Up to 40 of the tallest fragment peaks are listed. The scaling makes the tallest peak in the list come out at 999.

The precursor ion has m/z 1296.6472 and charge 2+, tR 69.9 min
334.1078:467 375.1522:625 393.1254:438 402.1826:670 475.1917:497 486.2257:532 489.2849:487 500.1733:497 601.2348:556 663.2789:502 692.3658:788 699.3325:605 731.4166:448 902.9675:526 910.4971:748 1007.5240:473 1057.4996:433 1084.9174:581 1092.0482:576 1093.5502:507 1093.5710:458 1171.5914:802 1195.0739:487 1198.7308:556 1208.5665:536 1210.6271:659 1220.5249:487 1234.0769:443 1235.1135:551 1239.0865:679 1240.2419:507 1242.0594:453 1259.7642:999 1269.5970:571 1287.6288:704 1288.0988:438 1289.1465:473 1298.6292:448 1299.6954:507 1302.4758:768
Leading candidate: HGLEVSEMAVSELPGNPNAVWTVR 60%
Neutral mass: 2591.280 Da
Identified fragments:
731.4166  y6+
1210.6271  y11+
1269.5970  b12+
1287.6288  prec-H2O++

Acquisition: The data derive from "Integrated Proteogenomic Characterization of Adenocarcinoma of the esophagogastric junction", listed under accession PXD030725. The sample under study is from Homo sapiens. Proteins were cut into peptides with trypsin. MS/MS acquired on autoflex.